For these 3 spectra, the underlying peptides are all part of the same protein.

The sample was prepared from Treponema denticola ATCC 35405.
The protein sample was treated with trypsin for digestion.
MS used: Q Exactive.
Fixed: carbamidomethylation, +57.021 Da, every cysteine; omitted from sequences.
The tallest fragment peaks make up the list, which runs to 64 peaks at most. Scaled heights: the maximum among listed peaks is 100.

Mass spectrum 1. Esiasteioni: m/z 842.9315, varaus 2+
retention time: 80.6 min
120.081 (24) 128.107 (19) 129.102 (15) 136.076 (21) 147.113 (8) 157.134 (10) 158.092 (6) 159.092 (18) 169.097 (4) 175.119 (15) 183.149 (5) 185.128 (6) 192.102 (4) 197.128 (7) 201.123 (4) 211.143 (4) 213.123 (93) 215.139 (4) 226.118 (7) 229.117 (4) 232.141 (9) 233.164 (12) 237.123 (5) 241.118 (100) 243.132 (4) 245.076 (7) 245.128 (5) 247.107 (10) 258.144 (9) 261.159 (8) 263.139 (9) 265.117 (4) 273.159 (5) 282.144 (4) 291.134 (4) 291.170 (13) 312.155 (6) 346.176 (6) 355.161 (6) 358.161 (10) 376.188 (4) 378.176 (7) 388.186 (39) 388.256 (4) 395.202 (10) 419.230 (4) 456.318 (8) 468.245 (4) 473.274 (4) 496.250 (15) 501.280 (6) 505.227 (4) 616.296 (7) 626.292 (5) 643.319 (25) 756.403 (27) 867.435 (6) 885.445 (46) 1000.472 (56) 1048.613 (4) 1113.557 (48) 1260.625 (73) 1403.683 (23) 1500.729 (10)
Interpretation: LAPE[+14.0157]FLDELFTYGR
Chance of being right: 90%
Peak assignments:
| m/z | ion |
|---|---|
| 175.12 | y1 |
| 232.14 | y2 |
| 395.20 | y3 |
| 496.25 | y4 |
| 643.32 | y5 |
| 756.40 | y6 |
| 885.45 | y7 |
| 1000.47 | y8 |
| 1113.56 | y9 |
| 1260.63 | y10 |
| 1403.68 | y11 |
| 1500.73 | y12 |
| 185.13 | b2 |
| 158.09 | y1-NH3 |
| 378.18 | y3-NH3 |
| 626.29 | y5-NH3 |
| 867.44 | y7-H2O |
| 157.13 | a2 |
| 169.10 | internal-AP |
| 201.12 | internal-LD-CO |
| 213.12 | internal-PE[+14.0157]-CO |
| 215.14 | internal-EL-CO |
| 229.12 | internal-LD |
| 233.16 | internal-FL-CO |
| 237.12 | internal-TY-CO |
| 241.12 | internal-PE[+14.0157] |
| 243.13 | internal-EL |
| 245.08 | internal-DE |
| 247.11 | internal-TY-H2O |
| 261.16 | internal-FL |
| 263.14 | internal-E[+14.0157]F-CO |
| 265.12 | internal-TY |
| 291.13 | internal-E[+14.0157]F |
| 312.16 | internal-APE[+14.0157] |
| 358.16 | internal-LDE |
| 376.19 | internal-FLD |
| 388.19 | internal-PE[+14.0157]F |
| 505.23 | internal-FLDE |
| 616.30 | internal-PE[+14.0157]FLD |
| 120.08 | Imm-F |
| 136.08 | Imm-Y |

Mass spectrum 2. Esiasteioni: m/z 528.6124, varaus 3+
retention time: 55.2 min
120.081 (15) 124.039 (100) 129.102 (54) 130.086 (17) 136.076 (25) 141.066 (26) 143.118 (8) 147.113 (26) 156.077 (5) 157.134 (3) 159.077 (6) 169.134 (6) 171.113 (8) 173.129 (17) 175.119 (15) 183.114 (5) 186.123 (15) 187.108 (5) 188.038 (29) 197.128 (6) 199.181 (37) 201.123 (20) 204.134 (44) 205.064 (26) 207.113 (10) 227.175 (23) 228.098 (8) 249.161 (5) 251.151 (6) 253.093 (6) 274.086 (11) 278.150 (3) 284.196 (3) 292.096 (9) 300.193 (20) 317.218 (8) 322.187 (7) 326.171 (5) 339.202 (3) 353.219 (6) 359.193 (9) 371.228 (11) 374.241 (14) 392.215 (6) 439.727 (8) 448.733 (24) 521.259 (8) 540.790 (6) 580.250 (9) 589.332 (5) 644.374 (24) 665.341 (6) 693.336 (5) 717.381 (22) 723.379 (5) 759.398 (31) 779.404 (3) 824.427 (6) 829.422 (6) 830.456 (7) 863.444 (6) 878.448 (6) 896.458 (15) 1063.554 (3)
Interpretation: GM[+15.9949]SLVALHN[+0.9840]GGGVGIGK
Chance of being right: 99%
Peak assignments:
| m/z | ion |
|---|---|
| 147.11 | y1 |
| 204.13 | y2 |
| 317.22 | y3 |
| 374.24 | y4 |
| 644.37 | y8 |
| 759.40 | y9 |
| 896.46 | y10 |
| 448.73 | y10^2+ |
| 540.79 | y12^2+ |
| 205.06 | b2 |
| 292.10 | b3 |
| 129.10 | y1-H2O |
| 130.09 | y1-NH3 |
| 186.12 | y2-H2O |
| 187.11 | y2-NH3 |
| 300.19 | y3-NH3 |
| 1063.55 | y12-NH3 |
| 141.07 | b2-CH4SO |
| 228.10 | b3-CH4SO |
| 274.09 | b3-H2O |
| 284.20 | internal-LVA |
| 322.19 | internal-ALH |
| 371.23 | internal-SLVA |

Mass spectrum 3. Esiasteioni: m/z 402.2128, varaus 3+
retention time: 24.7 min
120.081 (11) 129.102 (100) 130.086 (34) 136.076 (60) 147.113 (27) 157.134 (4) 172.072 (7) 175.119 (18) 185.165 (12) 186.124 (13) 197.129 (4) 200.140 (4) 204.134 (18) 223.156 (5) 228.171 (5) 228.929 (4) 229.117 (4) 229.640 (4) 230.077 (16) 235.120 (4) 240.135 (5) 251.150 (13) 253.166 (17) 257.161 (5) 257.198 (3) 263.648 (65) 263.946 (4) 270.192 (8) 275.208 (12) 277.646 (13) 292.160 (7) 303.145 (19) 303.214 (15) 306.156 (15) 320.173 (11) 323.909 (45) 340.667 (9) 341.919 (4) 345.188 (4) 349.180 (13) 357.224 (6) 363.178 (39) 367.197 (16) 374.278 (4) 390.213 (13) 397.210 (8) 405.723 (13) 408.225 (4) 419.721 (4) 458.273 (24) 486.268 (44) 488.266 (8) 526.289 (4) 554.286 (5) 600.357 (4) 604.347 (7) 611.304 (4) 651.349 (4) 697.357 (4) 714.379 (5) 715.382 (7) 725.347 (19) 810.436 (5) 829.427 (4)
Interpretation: YRPHGNIYGK
Chance of being right: 99%
Peak assignments:
| m/z | ion |
|---|---|
| 147.11 | y1 |
| 204.13 | y2 |
| 367.20 | y3 |
| 651.35 | y6 |
| 320.17 | b2 |
| 554.29 | b4 |
| 277.65 | b4^2+ |
| 611.30 | b5 |
| 306.16 | b5^2+ |
| 725.35 | b6 |
| 363.18 | b6^2+ |
| 419.72 | b7^2+ |
| 129.10 | y1-H2O |
| 130.09 | y1-NH3 |
| 186.12 | y2-H2O |
| 303.15 | b2-NH3 |
| 526.29 | a4 |
| 697.36 | a6 |
| 136.08 | Imm-Y |

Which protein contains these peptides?
Urocanate hydratase (hutU, Q73JG9).

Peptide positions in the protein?
LAPEFLDELFTYGR (63-76), YRPHGNIYGK (82-91), GMSLVALHNGGGVGIGK (578-594).

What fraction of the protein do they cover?
The peptides cover 41 of the 674 residues, i.e. 6%.